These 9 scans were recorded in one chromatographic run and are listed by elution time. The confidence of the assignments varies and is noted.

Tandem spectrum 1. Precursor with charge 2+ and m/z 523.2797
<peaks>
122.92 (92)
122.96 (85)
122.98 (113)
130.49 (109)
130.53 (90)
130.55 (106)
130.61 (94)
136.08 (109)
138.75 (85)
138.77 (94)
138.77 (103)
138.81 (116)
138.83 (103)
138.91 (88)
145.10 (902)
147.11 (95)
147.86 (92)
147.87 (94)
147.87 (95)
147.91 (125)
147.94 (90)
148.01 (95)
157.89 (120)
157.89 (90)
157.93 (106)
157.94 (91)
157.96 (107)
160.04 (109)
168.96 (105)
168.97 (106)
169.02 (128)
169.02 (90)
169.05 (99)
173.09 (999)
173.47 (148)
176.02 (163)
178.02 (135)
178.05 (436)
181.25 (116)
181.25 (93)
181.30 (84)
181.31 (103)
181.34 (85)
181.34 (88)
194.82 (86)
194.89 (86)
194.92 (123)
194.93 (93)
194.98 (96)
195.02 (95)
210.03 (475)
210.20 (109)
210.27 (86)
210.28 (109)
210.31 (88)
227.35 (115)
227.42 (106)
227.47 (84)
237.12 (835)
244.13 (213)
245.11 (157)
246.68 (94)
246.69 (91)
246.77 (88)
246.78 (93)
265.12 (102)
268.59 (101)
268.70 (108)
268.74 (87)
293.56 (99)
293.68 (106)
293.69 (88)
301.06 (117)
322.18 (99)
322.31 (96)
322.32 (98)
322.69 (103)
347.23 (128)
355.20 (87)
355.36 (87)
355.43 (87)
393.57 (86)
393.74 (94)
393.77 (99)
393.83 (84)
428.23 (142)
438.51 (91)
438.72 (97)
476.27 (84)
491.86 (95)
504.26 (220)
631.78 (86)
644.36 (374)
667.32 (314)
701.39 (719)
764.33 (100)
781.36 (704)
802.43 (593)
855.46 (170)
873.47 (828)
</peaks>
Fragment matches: 147.11 y1+ +K, 347.23 y3+ +TV, 476.27 y4+ +E, 644.36 y6+ +PA, 322.69 y6++, 701.39 y7+ +G, 802.43 y8+ +T, 873.47 y9+ +A, 173.09 b2+ +TA, 244.13 b3+ +A, 855.46 y9-H2O+, 428.23 y9-H2O++, 145.10 a2+
Rank 1: TAATGPAETVK (very strong, 99%)
Modifications: none | Formula: C44H76N12O17 | Measured neutral mass: 1044.545 Da

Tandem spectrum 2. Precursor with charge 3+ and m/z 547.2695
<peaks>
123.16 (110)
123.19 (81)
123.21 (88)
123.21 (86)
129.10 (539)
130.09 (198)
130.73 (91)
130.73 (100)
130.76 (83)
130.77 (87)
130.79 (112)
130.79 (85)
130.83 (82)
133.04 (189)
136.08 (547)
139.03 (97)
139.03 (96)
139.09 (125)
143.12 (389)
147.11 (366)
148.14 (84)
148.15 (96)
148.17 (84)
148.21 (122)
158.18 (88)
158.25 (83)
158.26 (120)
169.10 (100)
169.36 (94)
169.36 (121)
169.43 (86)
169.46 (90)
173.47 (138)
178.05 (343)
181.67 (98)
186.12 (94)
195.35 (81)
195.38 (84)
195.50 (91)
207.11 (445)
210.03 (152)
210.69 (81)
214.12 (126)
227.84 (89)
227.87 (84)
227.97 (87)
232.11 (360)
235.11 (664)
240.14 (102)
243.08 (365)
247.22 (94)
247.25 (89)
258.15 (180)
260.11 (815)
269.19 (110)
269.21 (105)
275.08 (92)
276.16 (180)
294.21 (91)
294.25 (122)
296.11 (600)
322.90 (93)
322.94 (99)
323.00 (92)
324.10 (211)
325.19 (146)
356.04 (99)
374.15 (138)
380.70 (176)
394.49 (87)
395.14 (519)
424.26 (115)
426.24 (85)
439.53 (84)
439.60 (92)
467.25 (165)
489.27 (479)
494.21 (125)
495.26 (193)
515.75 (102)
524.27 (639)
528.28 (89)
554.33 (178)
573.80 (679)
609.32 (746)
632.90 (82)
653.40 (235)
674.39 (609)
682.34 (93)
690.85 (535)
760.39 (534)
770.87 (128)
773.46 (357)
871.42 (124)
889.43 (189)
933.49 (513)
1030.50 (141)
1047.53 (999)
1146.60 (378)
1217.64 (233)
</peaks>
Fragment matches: 147.11 y1+ +K, 276.16 y2+ +E, 489.27 y5+ +GGV, 674.39 y6+ +K(+57.02), 773.46 y7+ +V, 933.49 y8+ +C(+57.02), 467.25 y8++, 1047.53 y9+ +N, 524.27 y9++, 1146.60 y10+ +V, 573.80 y10++, 1217.64 y11+ +A, 609.32 y11++, 690.85 y12++ +Y, 770.87 y13++ +C(+57.02), 260.11 b2+ +VC(+57.02), 494.21 b4+ +YA, 129.10 y1-H2O+, 130.09 y1-NH3+, 258.15 y2-H2O+, 1030.50 y9-NH3+, 515.75 y9-NH3++, 682.34 y12-NH3++, 232.11 a2+, 186.12 int. VN-CO, 207.11 int. YA-CO, 214.12 int. VN, 235.11 int. YA, 275.08 int. NC(+57.02), 296.11 int. C(+57.02)Y-CO, 324.10 int. C(+57.02)Y, 374.15 int. VNC(+57.02), 395.14 int. C(+57.02)YA, 133.04 imm(C(cam)), 136.08 imm(Y)
Rank 1: VC(+57.02)YAVNC(+57.02)VK(+57.02)GGVEK (moderate, 75%)
Measured neutral mass: 1638.787 Da

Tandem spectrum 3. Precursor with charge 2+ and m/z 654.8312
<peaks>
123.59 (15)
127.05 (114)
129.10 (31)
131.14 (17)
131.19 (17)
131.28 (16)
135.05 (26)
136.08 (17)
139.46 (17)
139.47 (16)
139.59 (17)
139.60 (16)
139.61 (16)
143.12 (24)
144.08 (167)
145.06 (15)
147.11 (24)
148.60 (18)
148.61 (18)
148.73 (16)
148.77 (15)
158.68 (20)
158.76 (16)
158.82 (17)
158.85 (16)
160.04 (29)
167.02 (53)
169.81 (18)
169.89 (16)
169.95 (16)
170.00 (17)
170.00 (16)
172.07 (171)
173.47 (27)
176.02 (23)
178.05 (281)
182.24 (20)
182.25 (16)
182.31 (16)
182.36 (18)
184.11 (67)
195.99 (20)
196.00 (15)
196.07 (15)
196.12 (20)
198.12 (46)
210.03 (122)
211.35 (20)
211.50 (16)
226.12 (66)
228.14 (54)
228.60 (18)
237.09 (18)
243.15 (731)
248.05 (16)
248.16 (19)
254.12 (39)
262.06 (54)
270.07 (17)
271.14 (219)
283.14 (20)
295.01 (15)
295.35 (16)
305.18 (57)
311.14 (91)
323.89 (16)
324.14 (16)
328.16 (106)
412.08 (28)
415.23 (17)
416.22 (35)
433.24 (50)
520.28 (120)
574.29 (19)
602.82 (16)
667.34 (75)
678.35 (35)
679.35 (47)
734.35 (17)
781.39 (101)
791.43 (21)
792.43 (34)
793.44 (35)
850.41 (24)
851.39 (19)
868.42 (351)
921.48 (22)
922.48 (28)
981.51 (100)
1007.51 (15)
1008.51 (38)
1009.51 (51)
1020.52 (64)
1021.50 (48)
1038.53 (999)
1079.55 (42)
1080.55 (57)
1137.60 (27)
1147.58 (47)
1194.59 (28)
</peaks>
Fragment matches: 147.11 y1+ +K, 248.16 y2+ +T, 305.18 y3+ +G, 433.24 y4+ +Q, 520.28 y5+ +S, 667.34 y6+ +F, 781.39 y7+ +N, 868.42 y8+ +S, 981.51 y9+ +L, 1038.53 y10+ +G, 1137.60 y11+ +V, 172.07 b1+ +(+57.02)-N, 271.14 b2+ +V, 328.16 b3+ +G, 129.10 y1-H2O+, 415.23 y4-H2O+, 416.22 y4-NH3+, 850.41 y8-H2O+, 851.39 y8-NH3+, 1020.52 y10-H2O+, 1021.50 y10-NH3+, 254.12 b2-NH3+, 311.14 b3-NH3+, 144.08 a1+, 243.15 a2+
Rank 1: (+57.02)-NVGLSNFSQGTK (moderate, 80%)
Measured neutral mass: 1307.648 Da

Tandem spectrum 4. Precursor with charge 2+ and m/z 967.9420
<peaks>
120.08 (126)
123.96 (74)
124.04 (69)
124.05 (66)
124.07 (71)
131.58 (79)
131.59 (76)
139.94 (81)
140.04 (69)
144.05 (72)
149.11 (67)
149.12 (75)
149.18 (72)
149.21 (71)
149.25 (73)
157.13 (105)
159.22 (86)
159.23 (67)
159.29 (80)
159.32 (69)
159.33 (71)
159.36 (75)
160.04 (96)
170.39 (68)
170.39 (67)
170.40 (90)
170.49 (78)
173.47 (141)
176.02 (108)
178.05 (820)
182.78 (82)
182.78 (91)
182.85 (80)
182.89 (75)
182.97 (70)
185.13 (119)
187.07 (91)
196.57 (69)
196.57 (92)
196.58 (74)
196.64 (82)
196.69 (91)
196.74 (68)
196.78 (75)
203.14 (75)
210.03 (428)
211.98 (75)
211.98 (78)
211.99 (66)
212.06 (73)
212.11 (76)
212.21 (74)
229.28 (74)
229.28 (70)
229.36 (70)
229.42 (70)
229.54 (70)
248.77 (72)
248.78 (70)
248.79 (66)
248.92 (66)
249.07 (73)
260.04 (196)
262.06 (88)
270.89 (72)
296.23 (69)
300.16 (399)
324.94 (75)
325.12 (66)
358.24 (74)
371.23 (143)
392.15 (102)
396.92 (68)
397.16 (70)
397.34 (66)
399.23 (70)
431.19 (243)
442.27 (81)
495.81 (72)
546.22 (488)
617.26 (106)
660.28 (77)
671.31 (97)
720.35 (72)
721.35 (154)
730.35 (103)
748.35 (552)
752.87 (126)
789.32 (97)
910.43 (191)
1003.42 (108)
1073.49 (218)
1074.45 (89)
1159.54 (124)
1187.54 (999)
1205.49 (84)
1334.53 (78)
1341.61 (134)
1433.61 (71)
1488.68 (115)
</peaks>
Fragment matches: 203.14 y2+ +AL, 748.35 y7+, 185.13 b2+ +IA, 300.16 b3+ +D, 399.23 b4+ +V, 910.43 b9+, 1073.49 b10+ +Y, 1187.54 b11+ +N, 1341.61 b13+ +PG, 671.31 b13++, 1488.68 b14+ +F, 730.35 y7-H2O+, 157.13 a2+, 371.23 a4+, 1159.54 a11+, 392.15 int. FED, 431.19 int. PGFE, 546.22 int. PGFED, 617.26 int. PGFEDA, 120.08 imm(F)
Rank 1: IADVESSAHYNPGFEDAL (very strong, 99%)
Modifications: none | Formula: C85H123N21O31 | Measured neutral mass: 1933.869 Da

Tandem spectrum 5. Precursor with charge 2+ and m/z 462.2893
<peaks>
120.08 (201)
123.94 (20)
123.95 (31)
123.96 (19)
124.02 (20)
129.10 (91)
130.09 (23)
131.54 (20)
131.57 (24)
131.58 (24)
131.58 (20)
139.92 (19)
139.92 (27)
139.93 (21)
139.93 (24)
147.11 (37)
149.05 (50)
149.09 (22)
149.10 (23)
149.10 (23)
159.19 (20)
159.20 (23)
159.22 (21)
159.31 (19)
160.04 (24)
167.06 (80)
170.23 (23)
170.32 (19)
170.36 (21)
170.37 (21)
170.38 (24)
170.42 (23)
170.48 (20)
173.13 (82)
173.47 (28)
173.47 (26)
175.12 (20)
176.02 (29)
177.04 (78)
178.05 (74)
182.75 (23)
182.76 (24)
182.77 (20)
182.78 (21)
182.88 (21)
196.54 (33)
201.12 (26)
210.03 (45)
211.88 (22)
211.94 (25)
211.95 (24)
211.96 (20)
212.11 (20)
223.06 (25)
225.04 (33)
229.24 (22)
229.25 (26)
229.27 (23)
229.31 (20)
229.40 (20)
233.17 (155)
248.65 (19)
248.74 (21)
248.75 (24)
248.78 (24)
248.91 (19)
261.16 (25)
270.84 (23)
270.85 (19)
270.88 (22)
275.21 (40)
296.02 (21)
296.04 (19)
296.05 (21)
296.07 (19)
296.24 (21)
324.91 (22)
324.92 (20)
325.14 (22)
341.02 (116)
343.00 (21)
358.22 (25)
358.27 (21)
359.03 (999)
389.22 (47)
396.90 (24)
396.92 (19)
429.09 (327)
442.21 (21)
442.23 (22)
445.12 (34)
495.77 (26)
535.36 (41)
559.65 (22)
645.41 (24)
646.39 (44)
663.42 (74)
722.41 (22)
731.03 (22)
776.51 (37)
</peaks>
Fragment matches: 147.11 y1+ +K, 275.21 y2+ +K, 535.36 y4+ +FI, 663.42 y5+ +Q, 776.51 y6+ +L, 261.16 b2+ +FL, 389.22 b3+ +Q, 129.10 y1-H2O+, 130.09 y1-NH3+, 646.39 y5-NH3+, 233.17 a2+, 120.08 imm(F)
Rank 1: FLQFIKK (weak, 60%)
Measured neutral mass: 922.564 Da

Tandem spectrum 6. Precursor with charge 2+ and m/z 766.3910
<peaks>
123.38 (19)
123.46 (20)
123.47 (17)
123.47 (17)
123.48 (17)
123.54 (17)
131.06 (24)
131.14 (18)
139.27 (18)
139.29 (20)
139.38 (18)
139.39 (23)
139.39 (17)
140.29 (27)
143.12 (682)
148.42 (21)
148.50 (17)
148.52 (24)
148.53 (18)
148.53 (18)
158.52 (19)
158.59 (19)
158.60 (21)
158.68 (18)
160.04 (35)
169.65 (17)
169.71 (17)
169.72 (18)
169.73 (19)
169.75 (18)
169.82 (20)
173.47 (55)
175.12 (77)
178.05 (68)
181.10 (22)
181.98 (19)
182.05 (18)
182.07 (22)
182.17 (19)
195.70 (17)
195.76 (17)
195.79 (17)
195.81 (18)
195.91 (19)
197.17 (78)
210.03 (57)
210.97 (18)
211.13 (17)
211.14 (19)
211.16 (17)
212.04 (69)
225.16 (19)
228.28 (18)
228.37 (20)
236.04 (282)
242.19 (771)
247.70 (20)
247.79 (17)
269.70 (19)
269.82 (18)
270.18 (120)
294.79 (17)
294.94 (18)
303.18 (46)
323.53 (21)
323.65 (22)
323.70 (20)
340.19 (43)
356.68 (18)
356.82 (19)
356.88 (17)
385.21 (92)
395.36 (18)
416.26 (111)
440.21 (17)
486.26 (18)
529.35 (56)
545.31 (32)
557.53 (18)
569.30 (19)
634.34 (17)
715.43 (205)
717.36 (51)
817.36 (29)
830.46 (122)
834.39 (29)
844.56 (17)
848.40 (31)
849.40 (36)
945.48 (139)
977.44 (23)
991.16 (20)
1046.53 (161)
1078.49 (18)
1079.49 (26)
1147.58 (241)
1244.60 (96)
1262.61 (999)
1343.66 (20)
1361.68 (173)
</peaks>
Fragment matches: 175.12 y1+ +R, 303.18 y2+ +Q, 416.26 y3+ +L, 529.35 y4+ +I, 715.43 y5+ +W, 830.46 y6+ +D, 945.48 y7+ +D, 1046.53 y8+ +T, 1147.58 y9+ +T, 1262.61 y10+ +D, 1361.68 y11+ +V, 270.18 b2+ +(+57.02)-LV, 385.21 b3+ +D, 486.26 b4+ +T, 817.36 b7+ +TDD, 1244.60 y10-H2O+, 1343.66 y11-H2O+, 569.30 b5-H2O+, 143.12 a1+, 242.19 a2+
Rank 1: (+57.02)-LVDTTDDWILQR (moderate, 75%)
Measured neutral mass: 1530.767 Da

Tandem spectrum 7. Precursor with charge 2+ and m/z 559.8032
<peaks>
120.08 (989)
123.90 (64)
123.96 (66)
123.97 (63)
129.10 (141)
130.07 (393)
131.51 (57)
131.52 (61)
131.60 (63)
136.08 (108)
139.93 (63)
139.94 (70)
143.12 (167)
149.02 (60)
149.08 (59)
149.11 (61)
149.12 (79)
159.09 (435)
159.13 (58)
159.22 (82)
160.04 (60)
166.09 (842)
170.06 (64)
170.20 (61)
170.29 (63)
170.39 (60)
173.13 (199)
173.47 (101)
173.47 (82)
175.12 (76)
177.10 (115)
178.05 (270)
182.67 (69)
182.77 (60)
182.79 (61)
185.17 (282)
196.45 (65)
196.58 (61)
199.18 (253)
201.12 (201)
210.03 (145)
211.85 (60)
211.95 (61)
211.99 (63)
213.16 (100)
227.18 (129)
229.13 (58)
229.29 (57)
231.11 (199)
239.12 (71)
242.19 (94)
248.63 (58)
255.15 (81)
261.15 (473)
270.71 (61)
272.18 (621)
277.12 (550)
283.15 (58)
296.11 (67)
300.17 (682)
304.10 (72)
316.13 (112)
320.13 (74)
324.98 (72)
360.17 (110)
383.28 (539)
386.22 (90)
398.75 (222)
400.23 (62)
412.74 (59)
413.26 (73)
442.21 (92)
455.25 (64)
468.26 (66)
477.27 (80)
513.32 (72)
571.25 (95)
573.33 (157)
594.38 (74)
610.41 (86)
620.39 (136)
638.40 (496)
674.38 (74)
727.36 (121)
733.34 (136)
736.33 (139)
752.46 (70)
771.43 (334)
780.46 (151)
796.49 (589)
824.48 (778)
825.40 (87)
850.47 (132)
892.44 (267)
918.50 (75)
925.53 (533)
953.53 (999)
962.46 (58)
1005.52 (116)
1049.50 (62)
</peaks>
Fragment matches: 166.09 y1+ +F, 736.33 y6+, 892.44 y7+ +R, 1005.52 y8+ +L, 227.18 b2+ +LL, 383.28 b3+ +R, 638.40 b6+ +PGT, 824.48 b7+ +W, 412.74 b7++, 953.53 b8+ +E, 477.27 b8++, 277.12 y2-H2O+, 620.39 b6-H2O+, 468.26 b8-H2O++, 199.18 a2+, 610.41 a6+, 796.49 a7+, 925.53 a8+, 442.21 int. PGTW, 571.25 int. PGTWE, 120.08 imm(F), 159.09 imm(W)
Rank 1: LLRPGTWEF (very strong, 99%)
Modifications: none | Formula: C54H79N13O13 | Measured neutral mass: 1117.592 Da

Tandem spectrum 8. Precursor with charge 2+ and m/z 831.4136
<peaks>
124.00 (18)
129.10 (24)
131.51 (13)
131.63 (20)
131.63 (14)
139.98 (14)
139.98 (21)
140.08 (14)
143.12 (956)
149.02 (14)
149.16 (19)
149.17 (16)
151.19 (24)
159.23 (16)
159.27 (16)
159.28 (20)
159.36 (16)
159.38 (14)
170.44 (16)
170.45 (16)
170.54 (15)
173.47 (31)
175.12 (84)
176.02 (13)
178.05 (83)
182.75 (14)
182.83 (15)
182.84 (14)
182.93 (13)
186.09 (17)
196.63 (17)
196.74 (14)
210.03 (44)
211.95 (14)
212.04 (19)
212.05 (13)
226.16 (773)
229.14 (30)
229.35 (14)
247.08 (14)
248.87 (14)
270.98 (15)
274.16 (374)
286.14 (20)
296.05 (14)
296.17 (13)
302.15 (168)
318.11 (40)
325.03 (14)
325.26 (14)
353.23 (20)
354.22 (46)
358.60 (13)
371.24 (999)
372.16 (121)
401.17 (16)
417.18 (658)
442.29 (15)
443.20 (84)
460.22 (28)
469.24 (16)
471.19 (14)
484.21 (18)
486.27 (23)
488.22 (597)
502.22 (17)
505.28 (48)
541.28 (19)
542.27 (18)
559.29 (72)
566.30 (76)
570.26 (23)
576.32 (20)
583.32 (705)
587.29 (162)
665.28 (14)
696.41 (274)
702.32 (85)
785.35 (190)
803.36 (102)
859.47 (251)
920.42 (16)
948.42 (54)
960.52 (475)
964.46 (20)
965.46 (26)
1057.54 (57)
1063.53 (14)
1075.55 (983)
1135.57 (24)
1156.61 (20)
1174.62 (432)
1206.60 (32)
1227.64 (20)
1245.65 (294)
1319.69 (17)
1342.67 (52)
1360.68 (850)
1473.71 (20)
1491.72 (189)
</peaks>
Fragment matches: 175.12 y1+ +R, 371.24 y3+ +PV, 486.27 y4+ +D, 583.32 y5+ +P, 696.41 y6+ +I, 859.47 y7+ +Y, 960.52 y8+ +T, 1075.55 y9+ +D, 1174.62 y10+ +V, 1245.65 y11+ +A, 1360.68 y12+ +D, 1491.72 y13+ +M, 302.15 b2+ +(+57.02)-LM, 417.18 b3+ +D, 488.22 b4+ +A, 587.29 b5+ +V, 702.32 b6+ +D, 803.36 b7+ +T, 353.23 y3-H2O+, 354.22 y3-NH3+, 469.24 y4-NH3+, 566.30 y5-NH3+, 1057.54 y9-H2O+, 1156.61 y10-H2O+, 1227.64 y11-H2O+, 1342.67 y12-H2O+, 1473.71 y13-H2O+, 785.35 b7-H2O+, 948.42 b8-H2O+, 143.12 a1+, 274.16 a2+, 460.22 a4+, 559.29 a5+, 247.08 int. MD, 286.14 int. DAV, 318.11 int. MDA, 401.17 int. DAVD
Rank 1: (+57.02)-LMDAVDTYIPDPVR (strong, 85%)
Modifications: carbamidomethylation on the N-terminus | Formula: C73H116N18O24S | Measured neutral mass: 1660.813 Da

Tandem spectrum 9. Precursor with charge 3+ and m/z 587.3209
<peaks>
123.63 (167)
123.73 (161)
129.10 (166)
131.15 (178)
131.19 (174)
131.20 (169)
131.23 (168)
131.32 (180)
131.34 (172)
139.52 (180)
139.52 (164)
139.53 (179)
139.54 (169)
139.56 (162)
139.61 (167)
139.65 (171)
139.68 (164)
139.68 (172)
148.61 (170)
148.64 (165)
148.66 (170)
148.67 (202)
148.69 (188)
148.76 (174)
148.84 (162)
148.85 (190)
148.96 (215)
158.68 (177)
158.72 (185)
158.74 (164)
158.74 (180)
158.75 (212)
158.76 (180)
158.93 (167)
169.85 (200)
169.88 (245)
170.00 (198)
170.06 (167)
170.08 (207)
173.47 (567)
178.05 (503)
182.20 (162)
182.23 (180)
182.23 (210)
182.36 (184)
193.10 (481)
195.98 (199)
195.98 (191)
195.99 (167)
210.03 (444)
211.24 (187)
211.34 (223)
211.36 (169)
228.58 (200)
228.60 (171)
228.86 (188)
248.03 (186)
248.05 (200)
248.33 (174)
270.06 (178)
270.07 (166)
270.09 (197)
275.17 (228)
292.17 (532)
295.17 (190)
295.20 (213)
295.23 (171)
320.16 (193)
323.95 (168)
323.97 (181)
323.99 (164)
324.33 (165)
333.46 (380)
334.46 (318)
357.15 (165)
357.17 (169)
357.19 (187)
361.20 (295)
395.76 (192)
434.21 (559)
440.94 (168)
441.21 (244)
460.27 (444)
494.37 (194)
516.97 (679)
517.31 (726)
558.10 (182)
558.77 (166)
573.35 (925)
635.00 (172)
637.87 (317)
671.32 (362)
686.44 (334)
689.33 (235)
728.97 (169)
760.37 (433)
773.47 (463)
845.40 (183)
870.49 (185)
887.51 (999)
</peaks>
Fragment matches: 361.20 y2+ +WR, 460.27 y3+ +V, 573.35 y4+ +L, 686.44 y5+ +L, 773.47 y6+ +S, 887.51 y7+ +N, 320.16 b2+ +(+57.02)-YV, 434.21 b3+ +N, 689.33 b6+ +PSA, 760.37 b7+ +A, 870.49 y7-NH3+, 671.32 b6-H2O+, 193.10 a1+, 292.17 a2+
Rank 1: (+57.02)-YVNPSAAINSLLVWR (moderate, 70%)
Measured neutral mass: 1758.941 Da

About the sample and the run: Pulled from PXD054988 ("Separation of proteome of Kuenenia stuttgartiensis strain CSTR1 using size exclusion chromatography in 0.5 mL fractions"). The specimen is from Candidatus Kuenenia stuttgartensis. Cell extract of the anammox bacterium Kuenenia stuttgartiensis strain CSTR1 was separated by size exclusion chromatography into 0.5 mL fractions. Each fraction and the crude extract were analysed by shotgun proteomics to map protein elution profiles. Sample details: run type: fraction series; strain: CSTR1; material: cell extract; extract: size exclusion fraction F18 (0.5 mL); fraction: F18. Digest: trypsin. Instrument = Orbitrap Fusion; fragmentation = HCD.